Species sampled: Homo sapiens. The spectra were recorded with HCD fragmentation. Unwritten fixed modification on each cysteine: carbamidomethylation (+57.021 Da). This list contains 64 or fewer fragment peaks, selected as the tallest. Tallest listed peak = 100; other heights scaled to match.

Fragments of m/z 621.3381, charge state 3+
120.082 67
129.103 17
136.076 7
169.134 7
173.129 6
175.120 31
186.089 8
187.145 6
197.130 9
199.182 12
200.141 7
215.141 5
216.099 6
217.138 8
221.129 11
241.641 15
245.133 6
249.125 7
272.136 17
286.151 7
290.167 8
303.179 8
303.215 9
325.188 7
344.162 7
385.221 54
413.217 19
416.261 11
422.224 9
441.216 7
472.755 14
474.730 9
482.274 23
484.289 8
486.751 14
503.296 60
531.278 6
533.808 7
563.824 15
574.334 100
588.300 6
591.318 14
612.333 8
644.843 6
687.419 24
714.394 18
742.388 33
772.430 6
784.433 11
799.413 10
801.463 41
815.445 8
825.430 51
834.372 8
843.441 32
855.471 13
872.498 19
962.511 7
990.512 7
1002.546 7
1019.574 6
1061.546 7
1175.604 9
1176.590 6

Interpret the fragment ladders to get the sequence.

The precursor at m/z 621.3381, charge 3+, has a neutral mass of 1860.992 Da.

y series from the C-terminal end, starting value H2O + H+ (19.018):
y1 175.120: +156.102 = R
y2 303.179: +128.059 = Q
y3 416.261: +113.082 = L/I
y4 503.296: +87.035 = S
y5 574.334: +71.038 = A
y6 687.419: +113.085 = L/I
y7 801.463: +114.044 = N
y8 872.498: +71.035 = A
y9 1019.574: +147.076 = F
Step from the last y ion to MH+: 842.43 = an unresolved gap

b-ion series, N-terminus onward, starting at 1.007 (a proton):
b2 272.136: +271.129 = maybe D + R; order not shown
b3 385.221: +113.085 = L/I
b4 482.274: +97.053 = P
b6 742.388: +260.114 = maybe L/I + M(+15.99), or P + Y; order not shown
b7 843.441: +101.053 = T
b8 990.512: +147.071 = F
b9 1061.546: +71.034 = A

The steps fix [gap 271.129]LP[gap 260.114]TFANLASLQR, where a mass stands for residues that they leave open. L is written for L/I.

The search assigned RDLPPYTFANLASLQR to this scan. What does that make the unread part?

271.129 Da is RD, whose residues add up to 271.128.
260.114 Da is PY, whose residues add up to 260.116.
The peptide's calculated mass is 1860.985 Da.

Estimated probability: 99%
Annotated peaks: 574.334 is y5; 120.082 is F immonium; 503.296 is y4; 385.221 is b3; 825.430 is b7-H2O; 801.463 is y7; 742.388 is b6; 843.441 is b7; 175.120 is y1; 687.419 is y6; 482.274 is b4; 413.217 is b7-H2O++; 872.498 is y8; 714.394 is a6; 272.136 is b2; 241.641 is b4++; 486.751 is b8-H2O++; 855.471 is y8-NH3; 221.129 is internal TF-CO; 784.433 is y7-NH3; 416.261 is y3; 422.224 is b7++; 290.167 is b5++; 815.445 is a7; 303.179 is y2; 186.089 is internal AN; 286.151 is y2-NH3; 990.512 is b8; 1061.546 is b9; 136.076 is Y immonium; 962.511 is a8; 1002.546 is y9-NH3; 249.125 is internal TF; 644.843 is b11++; 588.300 is b10++; 1019.574 is y9; 531.278 is b9++